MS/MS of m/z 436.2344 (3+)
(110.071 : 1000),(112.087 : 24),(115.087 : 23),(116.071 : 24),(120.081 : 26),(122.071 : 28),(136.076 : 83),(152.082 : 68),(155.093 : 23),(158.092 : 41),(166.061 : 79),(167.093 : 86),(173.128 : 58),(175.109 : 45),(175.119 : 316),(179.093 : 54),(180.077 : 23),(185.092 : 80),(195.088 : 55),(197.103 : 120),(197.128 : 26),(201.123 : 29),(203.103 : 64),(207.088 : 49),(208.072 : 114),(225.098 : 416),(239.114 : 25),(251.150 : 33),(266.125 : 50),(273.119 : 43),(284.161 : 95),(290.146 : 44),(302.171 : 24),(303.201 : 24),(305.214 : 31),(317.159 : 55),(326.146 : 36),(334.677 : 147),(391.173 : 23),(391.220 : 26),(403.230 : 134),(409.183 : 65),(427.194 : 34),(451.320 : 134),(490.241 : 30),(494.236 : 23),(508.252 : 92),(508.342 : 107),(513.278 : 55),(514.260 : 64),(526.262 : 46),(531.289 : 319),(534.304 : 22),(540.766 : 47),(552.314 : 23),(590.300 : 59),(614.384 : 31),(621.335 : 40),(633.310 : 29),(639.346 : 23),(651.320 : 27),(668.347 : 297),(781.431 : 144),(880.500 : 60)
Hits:
1. SHTTVIHQLDR, confident, 99%
Mass error: +1.9 ppm | Bonds covered: 9 of 10 | Species: Mus musculus | Residues whose order the peaks leave open: S1-H2
Fragment annotation: [(110.071, "H immonium"), (225.098, "b2"), (531.289, "y4"), (175.119, "y1"), (668.347, "y5"), (334.677, "y5++"), (781.431, "y6"), (403.230, "y3"), (197.103, "a2"), (284.161, "internal TTV-H2O"), (508.252, "b5-H2O"), (185.092, "internal TT-H2O"), (409.183, "b4-H2O"), (514.260, "y4-NH3"), (203.103, "internal TT"), (880.500, "y7"), (173.128, "internal TV-CO"), (513.278, "y4-H2O"), (266.125, "internal HQ"), (207.088, "b2-H2O"), (526.262, "b5"), (175.109, "internal TT-CO"), (290.146, "y2"), (273.119, "y2-NH3"), (158.092, "y1-NH3"), (621.335, "b6-H2O"), (326.146, "b3"), (427.194, "b4"), (251.150, "internal IH"), (201.123, "internal TV"), (651.320, "y5-NH3"), (391.220, "y6++"), (239.114, "internal HT"), (112.087, "R-NH3 immonium"), (302.171, "internal TTV"), (494.236, "internal HQLD"), (639.346, "b6")]

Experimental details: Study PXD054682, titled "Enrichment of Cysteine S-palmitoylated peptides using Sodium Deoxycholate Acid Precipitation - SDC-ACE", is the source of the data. Organisms in this study: Acyrthosiphon pisum and Mus musculus. Conditions of this sample: material: tissue membrane protein fraction (pooled TMT mix of six tissues); tmt channels: kidney, heart, brain, liver, brown adipose tissue, white adipose tissue (2 replicates each), tissue mixture; extract: SDC-ACE enriched de-palmitoylated peptides; method: TMTpro labelling, high pH RP fractionation, Orbitrap Exploris 480, HCD; fraction: high pH fraction 05. The enzyme used for digestion was trypsin. Peptides were fragmented with HCD.